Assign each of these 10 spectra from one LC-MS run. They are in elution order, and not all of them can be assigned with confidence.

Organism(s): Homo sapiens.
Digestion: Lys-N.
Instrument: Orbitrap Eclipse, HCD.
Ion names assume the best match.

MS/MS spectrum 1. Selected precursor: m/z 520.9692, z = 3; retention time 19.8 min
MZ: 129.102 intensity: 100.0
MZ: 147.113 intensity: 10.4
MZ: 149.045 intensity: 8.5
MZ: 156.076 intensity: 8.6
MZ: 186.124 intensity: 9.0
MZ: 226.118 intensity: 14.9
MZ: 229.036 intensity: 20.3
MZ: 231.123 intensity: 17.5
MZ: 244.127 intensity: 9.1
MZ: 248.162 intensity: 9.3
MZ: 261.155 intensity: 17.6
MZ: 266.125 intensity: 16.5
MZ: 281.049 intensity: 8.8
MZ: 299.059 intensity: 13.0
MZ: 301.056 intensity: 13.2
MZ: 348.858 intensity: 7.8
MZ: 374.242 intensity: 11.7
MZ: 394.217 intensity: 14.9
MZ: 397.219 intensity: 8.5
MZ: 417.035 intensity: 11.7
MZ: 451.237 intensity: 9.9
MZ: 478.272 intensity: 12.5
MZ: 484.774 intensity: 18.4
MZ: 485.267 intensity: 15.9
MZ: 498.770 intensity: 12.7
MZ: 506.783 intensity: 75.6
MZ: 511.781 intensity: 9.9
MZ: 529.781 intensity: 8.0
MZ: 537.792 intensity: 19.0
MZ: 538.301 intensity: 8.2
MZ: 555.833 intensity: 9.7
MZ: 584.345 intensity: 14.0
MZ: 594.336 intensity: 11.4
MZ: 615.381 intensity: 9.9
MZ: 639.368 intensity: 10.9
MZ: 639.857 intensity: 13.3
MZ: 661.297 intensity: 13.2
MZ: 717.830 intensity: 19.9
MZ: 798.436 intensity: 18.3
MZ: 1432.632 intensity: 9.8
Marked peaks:
147.11	y(1)+
261.16	y(2)+
374.24	y(3)+
615.38	y(5)+
555.83	y(11)++
451.24	b(3)+
537.79	b(10)++
594.34	b(11)++
129.10	y(1)-H2O+
244.13	y(2)-NH3+
Plausible peptides: {"K(+57.02)HQPGGGKVQIINK": "speculative, 15%", "(+57.02)-KHQPGGGKVQIINK": "speculative, 10%", "KH(+57.02)QPGGGKVQIINK": "speculative, 5%", "KHQPGGGK(+57.02)VQIINK": "speculative, 5%"}
Same sequence; the site is what is uncertain.

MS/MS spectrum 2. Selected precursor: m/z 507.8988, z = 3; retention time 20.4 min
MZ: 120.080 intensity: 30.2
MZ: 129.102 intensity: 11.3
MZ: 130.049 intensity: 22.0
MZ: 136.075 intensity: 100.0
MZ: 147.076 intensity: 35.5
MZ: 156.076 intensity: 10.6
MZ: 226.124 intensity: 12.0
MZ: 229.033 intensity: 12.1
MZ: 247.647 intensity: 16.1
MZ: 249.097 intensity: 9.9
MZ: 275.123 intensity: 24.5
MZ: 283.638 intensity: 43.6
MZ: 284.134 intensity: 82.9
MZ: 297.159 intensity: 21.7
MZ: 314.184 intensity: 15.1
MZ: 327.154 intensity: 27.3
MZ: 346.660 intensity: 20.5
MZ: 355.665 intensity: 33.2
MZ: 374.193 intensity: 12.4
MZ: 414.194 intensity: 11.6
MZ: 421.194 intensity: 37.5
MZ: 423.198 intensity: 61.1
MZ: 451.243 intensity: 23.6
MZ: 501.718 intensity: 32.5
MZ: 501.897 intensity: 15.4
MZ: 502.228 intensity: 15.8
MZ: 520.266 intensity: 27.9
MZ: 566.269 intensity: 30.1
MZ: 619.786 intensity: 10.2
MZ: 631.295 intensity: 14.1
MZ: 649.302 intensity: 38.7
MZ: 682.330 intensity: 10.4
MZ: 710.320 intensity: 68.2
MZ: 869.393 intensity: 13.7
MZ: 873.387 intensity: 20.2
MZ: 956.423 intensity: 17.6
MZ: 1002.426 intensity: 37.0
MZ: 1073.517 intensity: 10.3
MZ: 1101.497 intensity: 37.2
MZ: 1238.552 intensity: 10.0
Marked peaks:
710.32	b(6)+
873.39	b(7)+
631.30	y(7)-H2O+
501.90	precursor-H2O+++
502.23	precursor-NH3+++
120.08	Imm-F
136.08	Imm-Y
Plausible peptides: {"M(+15.99)SFTNIYSTLSGQG": "speculative, 25%"}

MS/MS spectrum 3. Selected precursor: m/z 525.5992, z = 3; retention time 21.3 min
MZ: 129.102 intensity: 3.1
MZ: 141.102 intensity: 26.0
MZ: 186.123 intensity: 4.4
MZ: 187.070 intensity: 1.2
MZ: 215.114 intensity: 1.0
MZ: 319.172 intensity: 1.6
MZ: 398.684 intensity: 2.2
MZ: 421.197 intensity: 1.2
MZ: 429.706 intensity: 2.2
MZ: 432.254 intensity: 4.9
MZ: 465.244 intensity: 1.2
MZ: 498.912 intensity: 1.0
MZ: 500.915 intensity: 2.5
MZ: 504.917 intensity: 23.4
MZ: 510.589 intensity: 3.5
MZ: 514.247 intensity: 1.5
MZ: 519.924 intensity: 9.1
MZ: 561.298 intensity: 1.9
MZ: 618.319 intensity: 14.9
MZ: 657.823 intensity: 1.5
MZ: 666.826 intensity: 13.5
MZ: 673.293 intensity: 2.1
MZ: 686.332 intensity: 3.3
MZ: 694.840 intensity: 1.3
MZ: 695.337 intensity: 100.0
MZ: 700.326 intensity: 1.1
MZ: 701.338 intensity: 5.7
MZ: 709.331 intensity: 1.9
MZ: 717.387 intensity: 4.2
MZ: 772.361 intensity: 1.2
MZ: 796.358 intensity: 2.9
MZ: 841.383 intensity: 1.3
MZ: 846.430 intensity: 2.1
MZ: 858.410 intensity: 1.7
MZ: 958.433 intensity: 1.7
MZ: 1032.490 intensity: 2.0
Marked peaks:
319.17	y(3)+
432.25	y(4)+
561.30	y(5)+
618.32	y(6)+
717.39	y(7)+
846.43	y(8)+
1032.49	y(10)+
666.83	y(13)++
695.34	y(14)++
186.12	b(1)+
858.41	b(8)+
429.71	b(8)++
215.11	y(2)-NH3+
657.82	y(13)-H2O++
686.33	y(14)-H2O++
841.38	b(8)-NH3+
421.20	b(8)-NH3++
519.92	precursor-NH3+++
187.07	internal GE
Plausible peptides: {"(+57.02)-KGGSRGEEVGELSRG": "tentative, 45%", "K(+57.02)GGSRGEEVGELSRG": "speculative, 30%"}
Same sequence; the site is what is uncertain.

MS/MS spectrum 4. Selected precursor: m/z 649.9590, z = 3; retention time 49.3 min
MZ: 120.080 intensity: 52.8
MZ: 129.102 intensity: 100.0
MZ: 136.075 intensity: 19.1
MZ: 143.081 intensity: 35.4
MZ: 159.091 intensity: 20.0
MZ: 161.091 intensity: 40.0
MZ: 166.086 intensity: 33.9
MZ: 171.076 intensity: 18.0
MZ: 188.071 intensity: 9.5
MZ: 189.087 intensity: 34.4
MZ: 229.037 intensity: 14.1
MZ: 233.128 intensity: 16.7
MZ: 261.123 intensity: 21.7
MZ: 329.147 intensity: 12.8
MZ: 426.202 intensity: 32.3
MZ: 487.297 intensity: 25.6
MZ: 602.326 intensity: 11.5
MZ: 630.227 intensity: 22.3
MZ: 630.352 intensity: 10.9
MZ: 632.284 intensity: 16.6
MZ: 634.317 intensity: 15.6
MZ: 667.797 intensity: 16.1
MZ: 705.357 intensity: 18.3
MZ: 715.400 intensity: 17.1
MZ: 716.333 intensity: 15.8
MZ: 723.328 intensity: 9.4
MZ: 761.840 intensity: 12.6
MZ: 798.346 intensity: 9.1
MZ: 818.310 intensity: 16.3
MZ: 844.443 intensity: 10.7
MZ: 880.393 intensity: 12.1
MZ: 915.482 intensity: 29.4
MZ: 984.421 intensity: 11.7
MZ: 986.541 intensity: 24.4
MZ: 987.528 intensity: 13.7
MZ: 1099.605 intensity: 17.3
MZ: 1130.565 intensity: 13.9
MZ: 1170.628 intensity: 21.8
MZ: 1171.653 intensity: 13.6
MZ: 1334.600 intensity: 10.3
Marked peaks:
166.09	y(1)+
329.15	y(2)+
426.20	y(3)+
1130.57	y(10)+
880.39	y(16)++
189.09	b(2)+
818.31	b(8)+
761.84	b(15)++
171.08	b(2)-H2O+
161.09	a(2)+
120.08	Imm-F
136.08	Imm-Y
Plausible peptides: {"STSSSC(+57.02)HAPAVTQHAPYF": "good, 90%"}
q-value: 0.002; Source protein: Thioredoxin-dependent peroxide reductase, mitochondrial (PRDX3, P30048); Location: 55-72; Species: Homo sapiens

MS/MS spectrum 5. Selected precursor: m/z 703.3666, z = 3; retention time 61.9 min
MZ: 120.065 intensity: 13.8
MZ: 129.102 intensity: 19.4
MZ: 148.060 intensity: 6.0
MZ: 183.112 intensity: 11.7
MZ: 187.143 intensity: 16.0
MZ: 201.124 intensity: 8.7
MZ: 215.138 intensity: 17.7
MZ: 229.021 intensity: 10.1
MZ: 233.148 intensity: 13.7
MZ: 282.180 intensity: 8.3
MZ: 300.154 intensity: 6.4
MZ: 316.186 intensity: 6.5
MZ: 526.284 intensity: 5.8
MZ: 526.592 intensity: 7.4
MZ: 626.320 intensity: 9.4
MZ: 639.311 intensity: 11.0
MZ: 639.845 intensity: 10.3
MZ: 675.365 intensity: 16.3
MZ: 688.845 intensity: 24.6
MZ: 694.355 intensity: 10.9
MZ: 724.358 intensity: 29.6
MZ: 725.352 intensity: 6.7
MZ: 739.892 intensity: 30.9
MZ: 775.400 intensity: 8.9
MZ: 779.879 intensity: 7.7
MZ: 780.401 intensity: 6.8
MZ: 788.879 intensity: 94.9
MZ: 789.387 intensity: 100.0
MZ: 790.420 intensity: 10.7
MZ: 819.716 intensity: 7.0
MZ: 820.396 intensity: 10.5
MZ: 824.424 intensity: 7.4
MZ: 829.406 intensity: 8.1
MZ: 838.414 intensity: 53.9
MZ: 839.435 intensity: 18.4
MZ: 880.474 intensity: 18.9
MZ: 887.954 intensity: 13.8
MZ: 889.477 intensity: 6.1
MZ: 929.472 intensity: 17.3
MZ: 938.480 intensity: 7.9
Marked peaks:
120.07	y(1)+
233.15	y(2)+
129.10	b(2)++
820.40	b(7)+
639.31	b(11)++
688.85	b(12)++
724.36	b(13)++
788.88	b(14)++
838.41	b(15)++
887.95	b(16)++
938.48	b(17)++
215.14	y(2)-H2O+
316.19	y(3)-H2O+
639.85	b(12)-H3PO4++
675.37	b(13)-H3PO4++
739.89	b(14)-H3PO4++
779.88	b(14)-H2O++
829.41	b(15)-H2O++
889.48	b(17)-H3PO4++
929.47	b(17)-H2O++
183.11	internal VT-H2O
201.12	internal VT
300.15	internal EAV
789.39	b(14)++ 13C
Plausible peptides: {"KKAES(+79.97)PVKEEAVAEVVTIT": "good, 85%"}
Source protein: Neurofilament medium polypeptide (NEFM, P07197); Location: 732-750; Species: Homo sapiens

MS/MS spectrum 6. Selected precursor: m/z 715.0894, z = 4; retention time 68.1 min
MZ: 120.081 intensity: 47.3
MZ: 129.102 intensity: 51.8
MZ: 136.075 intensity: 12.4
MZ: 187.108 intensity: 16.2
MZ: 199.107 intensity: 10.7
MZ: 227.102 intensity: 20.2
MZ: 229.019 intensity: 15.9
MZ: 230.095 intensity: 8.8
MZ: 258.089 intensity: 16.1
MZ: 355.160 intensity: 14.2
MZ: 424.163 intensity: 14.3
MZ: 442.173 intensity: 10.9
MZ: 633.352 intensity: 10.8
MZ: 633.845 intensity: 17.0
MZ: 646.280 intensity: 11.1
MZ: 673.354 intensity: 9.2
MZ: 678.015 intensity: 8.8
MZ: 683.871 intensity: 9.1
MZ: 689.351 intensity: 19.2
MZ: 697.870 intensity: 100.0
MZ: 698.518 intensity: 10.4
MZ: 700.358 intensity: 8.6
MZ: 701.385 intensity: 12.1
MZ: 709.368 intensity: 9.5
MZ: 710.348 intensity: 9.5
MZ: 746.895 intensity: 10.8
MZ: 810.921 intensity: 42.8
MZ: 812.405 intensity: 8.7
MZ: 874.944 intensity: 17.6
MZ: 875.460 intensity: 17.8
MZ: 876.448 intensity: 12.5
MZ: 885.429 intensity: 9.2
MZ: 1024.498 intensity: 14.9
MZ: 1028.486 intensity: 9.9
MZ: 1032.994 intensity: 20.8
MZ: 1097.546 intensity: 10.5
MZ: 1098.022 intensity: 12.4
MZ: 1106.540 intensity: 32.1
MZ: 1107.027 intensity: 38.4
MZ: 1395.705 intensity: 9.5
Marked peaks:
187.11	y(2)+
646.28	y(6)+
633.35	b(11)++
697.87	b(12)++
810.92	b(14)++
874.94	b(15)++
1032.99	b(19)++
1106.54	b(20)++
689.35	b(12)-NH3++
1024.50	b(19)-NH3++
1097.55	b(20)-H2O++
1098.02	b(20)-NH3++
199.11	internal EP-CO
227.10	internal EP
230.10	internal PC(+57.02)-CO
258.09	internal PC(+57.02)
355.16	internal PEQ
120.08	Imm-F
Plausible peptides: {"KPKPREPFDLGEPEQSN(+0.98)GGFPC(+57.02)TTAP": "good, 90%"}
Source protein: Endophilin-A2 (SH3GL1, Q99961); Location: 256-281; Species: Homo sapiens

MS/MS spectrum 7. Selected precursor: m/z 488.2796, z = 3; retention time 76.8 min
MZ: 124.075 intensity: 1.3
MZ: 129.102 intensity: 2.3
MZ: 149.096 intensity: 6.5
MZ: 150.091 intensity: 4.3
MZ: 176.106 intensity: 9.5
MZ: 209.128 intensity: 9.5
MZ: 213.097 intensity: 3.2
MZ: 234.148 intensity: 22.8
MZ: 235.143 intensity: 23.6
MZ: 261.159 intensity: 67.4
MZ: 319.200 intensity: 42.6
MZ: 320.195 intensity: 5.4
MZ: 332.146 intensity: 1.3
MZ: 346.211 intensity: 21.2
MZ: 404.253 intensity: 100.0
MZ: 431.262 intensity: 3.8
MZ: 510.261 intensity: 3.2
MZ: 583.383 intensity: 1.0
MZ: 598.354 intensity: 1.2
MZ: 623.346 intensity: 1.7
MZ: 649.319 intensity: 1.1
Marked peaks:
510.26	y(4)+
623.35	y(5)+
598.35	b(5)+
Plausible peptides: {"KLALD(+57.02)IEIATYR": "speculative, 20%", "KLALD(+57.02)LEIATYR": "speculative, 10%", "(+57.02)-KLALDIEIATYR": "speculative, 5%"}

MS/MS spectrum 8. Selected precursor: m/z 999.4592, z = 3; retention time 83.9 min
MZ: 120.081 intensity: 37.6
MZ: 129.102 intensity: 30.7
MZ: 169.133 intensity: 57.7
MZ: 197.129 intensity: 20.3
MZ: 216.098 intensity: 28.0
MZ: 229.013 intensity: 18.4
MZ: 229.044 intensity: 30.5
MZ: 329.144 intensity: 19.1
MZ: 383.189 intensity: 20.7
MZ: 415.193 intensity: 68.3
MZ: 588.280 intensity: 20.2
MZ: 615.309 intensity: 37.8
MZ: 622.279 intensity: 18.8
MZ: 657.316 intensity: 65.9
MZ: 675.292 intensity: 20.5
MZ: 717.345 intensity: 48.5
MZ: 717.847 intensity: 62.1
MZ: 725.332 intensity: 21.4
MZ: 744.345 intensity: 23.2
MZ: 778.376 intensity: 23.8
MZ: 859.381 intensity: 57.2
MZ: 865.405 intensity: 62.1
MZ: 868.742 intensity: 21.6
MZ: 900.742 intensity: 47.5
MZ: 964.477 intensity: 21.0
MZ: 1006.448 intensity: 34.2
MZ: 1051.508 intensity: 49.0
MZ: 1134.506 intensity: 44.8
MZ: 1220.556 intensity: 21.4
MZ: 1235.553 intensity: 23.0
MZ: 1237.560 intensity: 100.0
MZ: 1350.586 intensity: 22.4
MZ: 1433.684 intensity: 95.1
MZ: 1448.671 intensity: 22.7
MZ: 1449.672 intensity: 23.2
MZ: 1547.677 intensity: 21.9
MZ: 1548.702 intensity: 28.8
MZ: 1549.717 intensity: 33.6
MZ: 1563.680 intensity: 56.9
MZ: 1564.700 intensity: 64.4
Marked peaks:
615.31	y(6)+
778.38	y(7)+
865.41	y(8)+
964.48	y(9)+
1051.51	y(10)+
1237.56	y(12)+
1433.68	y(14)+
717.35	y(14)++
1548.70	y(15)+
415.19	b(4)+
657.32	b(6)+
744.35	b(7)+
859.38	b(8)+
1006.45	b(9)+
1134.51	b(10)+
1235.55	b(11)+
675.29	b(12)++
1448.67	b(13)+
1563.68	b(14)+
169.13	internal PV-CO
197.13	internal PV
216.10	internal TN
329.14	internal NVD
383.19	internal PVGE
120.08	Imm-F
717.85	y(14)++ 13C
1449.67	b(13)+ 13C
1549.72	y(15)+ 13C
Plausible peptides: {"KN(+0.98)GNELSDFQTNVDPVGESVSYSIHSTA": "fair, 75%", "KNGN(+0.98)ELSDFQTNVDPVGESVSYSIHSTA": "speculative, 15%"}
Same sequence; the site is what is uncertain.
Source protein: Tyrosine-protein phosphatase non-receptor type substrate 1 (SIRPA, P78324); Location: 186-213; Species: Homo sapiens

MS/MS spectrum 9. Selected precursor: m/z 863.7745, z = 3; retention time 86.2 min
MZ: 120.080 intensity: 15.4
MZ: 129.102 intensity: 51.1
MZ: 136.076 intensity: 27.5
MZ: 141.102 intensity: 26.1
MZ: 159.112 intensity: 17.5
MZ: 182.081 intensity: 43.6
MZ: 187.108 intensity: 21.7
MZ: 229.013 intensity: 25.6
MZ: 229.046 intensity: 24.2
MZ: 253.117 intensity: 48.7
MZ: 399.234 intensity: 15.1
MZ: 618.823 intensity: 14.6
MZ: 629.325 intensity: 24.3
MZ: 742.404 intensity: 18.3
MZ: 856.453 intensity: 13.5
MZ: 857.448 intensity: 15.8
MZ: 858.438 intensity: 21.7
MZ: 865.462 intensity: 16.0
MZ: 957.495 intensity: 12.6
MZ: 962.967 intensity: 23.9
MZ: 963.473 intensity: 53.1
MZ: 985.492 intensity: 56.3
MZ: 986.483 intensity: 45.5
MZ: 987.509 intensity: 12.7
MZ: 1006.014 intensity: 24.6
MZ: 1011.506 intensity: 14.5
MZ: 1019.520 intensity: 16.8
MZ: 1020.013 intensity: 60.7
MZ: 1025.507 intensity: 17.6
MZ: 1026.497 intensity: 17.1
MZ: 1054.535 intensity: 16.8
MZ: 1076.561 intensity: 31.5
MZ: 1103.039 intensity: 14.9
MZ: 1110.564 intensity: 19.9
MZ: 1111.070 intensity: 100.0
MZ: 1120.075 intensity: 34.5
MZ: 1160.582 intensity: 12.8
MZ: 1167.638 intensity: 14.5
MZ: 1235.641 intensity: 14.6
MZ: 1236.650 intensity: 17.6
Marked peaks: none
Plausible peptides: unknown

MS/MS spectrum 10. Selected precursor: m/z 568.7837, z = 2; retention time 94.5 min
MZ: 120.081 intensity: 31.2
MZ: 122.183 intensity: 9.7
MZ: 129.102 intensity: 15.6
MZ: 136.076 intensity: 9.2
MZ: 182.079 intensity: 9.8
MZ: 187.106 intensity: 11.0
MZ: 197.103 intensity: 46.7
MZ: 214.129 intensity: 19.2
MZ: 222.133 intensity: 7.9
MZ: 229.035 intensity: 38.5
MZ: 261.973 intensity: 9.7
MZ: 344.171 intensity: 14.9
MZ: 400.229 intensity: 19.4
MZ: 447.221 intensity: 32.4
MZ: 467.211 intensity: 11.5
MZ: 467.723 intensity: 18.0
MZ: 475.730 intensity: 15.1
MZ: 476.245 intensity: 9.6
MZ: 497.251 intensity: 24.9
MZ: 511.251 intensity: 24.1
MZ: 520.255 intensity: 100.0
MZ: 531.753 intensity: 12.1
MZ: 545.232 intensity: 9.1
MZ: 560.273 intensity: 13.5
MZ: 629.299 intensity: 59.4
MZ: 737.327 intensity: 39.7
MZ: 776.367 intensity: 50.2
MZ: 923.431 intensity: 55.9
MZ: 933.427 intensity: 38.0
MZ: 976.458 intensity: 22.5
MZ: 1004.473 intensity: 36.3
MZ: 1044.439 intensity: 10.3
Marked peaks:
187.11	y(2)+
400.23	y(4)+
629.30	y(7)+
776.37	y(8)+
923.43	y(9)+
214.13	b(2)+
447.22	b(8)++
475.73	b(9)++
511.25	b(10)++
531.75	y(10)-NH3++
197.10	b(2)-NH3+
344.17	b(3)-NH3+
933.43	b(9)-NH3+
1004.47	b(10)-NH3+
560.27	precursor-NH3++
120.08	Imm-F
Plausible peptides: {"GRFFGGDRGAP": "firm, 99%"}
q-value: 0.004; Source protein: Myelin basic protein (MBP, P02686); Location: 176-186; Species: Homo sapiens